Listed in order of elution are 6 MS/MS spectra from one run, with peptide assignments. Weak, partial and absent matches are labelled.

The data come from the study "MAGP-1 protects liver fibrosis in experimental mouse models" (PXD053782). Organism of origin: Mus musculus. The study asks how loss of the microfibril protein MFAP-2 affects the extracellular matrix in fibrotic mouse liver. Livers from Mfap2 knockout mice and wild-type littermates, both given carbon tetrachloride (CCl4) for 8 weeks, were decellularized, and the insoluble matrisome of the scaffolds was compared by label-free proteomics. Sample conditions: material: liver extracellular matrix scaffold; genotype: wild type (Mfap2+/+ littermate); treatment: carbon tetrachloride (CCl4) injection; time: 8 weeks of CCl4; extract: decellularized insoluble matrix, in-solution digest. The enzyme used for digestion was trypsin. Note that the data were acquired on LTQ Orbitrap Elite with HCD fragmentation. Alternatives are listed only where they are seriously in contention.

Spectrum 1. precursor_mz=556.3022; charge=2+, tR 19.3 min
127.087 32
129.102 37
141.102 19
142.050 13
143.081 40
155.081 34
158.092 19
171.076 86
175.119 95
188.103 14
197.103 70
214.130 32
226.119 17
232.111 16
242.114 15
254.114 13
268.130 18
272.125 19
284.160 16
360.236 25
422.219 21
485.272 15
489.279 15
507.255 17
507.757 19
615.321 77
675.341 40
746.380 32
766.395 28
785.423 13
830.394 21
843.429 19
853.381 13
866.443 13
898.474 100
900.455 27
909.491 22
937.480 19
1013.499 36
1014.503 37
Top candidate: GRGAPVDVNAR, 0.25; alternatively RGGAPVDVNAR, 0.15; alternatively PSSPRVNQAR, 0.15
Measured neutral mass: 1110.590 Da
Fragment ions, assuming the first: 175.119 y1, 898.474 y9, 214.130 b2, 866.443 b9, 937.480 b10, 158.092 y1-NH3, 197.103 b2-NH3, 909.491 a10, 226.119 int. GAP

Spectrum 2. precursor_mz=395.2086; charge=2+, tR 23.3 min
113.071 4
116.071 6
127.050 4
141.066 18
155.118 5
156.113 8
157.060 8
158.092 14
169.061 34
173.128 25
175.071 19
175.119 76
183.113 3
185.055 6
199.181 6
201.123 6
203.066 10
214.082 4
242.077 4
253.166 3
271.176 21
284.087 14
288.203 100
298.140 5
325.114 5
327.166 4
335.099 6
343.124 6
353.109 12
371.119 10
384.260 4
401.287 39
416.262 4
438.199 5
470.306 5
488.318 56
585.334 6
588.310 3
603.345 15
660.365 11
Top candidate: EGDSLLR, 0.99
Mods: none
Chemical formula: C32H56N10O13
Precursor error: -0.2 ppm
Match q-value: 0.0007
Measured neutral mass: 788.403 Da
Fragment ions: 175.119 y1, 288.203 y2, 401.287 y3, 488.318 y4, 603.345 y5, 660.365 y6, 158.092 y1-NH3, 271.176 y2-NH3, 384.260 y3-NH3, 470.306 y4-H2O, 585.334 y5-H2O, 169.061 b2-H2O, 284.087 b3-H2O, 371.119 b4-H2O, 173.128 int. SL-CO, 175.071 int. DS-CO, 183.113 int. SL-H2O, 185.055 int. DS-H2O, 201.123 int. SL, 203.066 int. DS

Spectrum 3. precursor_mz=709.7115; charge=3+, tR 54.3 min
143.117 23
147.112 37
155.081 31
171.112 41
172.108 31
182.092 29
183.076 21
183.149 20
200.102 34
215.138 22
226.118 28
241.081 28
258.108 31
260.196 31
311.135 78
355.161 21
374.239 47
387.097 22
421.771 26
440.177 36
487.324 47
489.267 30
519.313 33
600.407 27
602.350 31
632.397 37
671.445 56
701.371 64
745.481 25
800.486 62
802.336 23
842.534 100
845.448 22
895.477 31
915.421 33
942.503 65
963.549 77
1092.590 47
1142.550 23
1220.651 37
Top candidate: AVLPQESEGSGTEPLITGTLK, 0.90
Mods: none
Chemical formula: C92H155N23O34
Precursor error: +0.9 ppm
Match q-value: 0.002
Measured neutral mass: 2126.113 Da
Fragment ions: 147.112 y1, 260.196 y2, 519.313 y5, 632.397 y6, 745.481 y7, 842.534 y8, 421.771 y8²⁺, 171.112 b2, 143.117 a2, 355.161 int. PQE
Probably mixed in: QAQEYEALLNIK (2+, m/z 710.38): 200.102 b2, 374.239 y3, 487.324 y4, 600.407 y5, 671.445 y6, 800.486 y7, 963.549 y8, 1092.590 y9, 1220.651 y10

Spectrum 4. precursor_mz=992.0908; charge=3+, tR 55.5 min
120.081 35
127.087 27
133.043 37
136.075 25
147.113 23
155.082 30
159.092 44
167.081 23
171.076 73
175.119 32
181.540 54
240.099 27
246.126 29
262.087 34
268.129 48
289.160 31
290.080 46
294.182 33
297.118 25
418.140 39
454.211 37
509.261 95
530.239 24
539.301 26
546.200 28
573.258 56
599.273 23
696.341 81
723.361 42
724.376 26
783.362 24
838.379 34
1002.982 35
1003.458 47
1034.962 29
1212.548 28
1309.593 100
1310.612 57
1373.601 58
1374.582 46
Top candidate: C[Carbamidomethyl]EQGAWSSPPVC[Carbamidomethyl]LEPC[Carbamidomethyl]TIDVDHM[Oxidation]NR, 0.90
Mods: carbamidomethylation on C1, carbamidomethylation on C12, carbamidomethylation on C16 and oxidation on M23
Chemical formula: C122H188N36O43S4
Precursor error: -0.3 ppm
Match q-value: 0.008
Measured neutral mass: 2973.251 Da
Fragment ions: 175.119 y1, 289.160 y2, 573.258 y4, 1373.601 y11, 1034.962 y17²⁺, 290.080 b2, 418.140 b3, 546.200 b5, 509.261 y4-CH4SO, 838.379 y7-CH4SO, 1212.548 y10-CH4SO, 1309.593 y11-CH4SO, 133.043 a1, 262.087 a2, 294.182 int. PPV, 454.211 int. PPVC[Carbamidomethyl], 696.341 int. PPVC[Carbamidomethyl]LE, 159.092 Imm-W

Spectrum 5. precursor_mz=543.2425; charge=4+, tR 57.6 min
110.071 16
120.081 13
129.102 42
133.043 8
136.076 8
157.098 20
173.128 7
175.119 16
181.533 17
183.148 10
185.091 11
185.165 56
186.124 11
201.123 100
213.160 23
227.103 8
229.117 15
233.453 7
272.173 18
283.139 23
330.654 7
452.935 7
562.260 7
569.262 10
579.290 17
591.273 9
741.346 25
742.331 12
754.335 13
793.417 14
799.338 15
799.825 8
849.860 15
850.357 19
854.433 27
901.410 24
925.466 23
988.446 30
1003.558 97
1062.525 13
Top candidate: DLSGVTDC[Carbamidomethyl]MEHALTAC[Carbamidomethyl]HPR, 0.99
Mods: carbamidomethylation on C8 and carbamidomethylation on C16
Chemical formula: C87H140N28O31S3
Precursor error: +0.3 ppm
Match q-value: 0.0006
Measured neutral mass: 2168.941 Da
Fragment ions: 175.119 y1, 272.173 y2, 569.262 y4, 741.346 y6, 854.433 y7, 925.466 y8, 1062.525 y9, 799.338 y13²⁺, 849.860 y14²⁺, 229.117 b2, 201.123 a2, 110.071 Imm-H, 133.043 Imm-C(cam), 850.357 y14²⁺ M+1

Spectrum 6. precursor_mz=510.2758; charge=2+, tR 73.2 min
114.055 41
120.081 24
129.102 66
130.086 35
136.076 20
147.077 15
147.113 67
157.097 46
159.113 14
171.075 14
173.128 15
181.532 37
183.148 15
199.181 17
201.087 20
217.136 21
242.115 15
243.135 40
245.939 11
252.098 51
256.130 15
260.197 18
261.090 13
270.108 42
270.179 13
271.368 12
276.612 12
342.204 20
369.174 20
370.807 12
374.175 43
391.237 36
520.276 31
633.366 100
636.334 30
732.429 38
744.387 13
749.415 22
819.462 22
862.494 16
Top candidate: [Acetyl]-ASSVLEMIK, 0.99
Mods: acetylation on the N-terminus
Chemical formula: C44H78N10O15S
Precursor error: +0.2 ppm
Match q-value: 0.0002
Measured neutral mass: 1018.537 Da
Fragment ions: 147.113 y1, 260.197 y2, 391.237 y3, 520.276 y4, 633.366 y5, 732.429 y6, 819.462 y7, 114.055 b1, 201.087 b2, 129.102 y1-H2O, 130.086 y1-NH3, 270.108 b3-H2O, 369.174 b4-H2O, 243.135 int. LE, 261.090 int. EM, 342.204 int. VLE, 374.175 int. LEM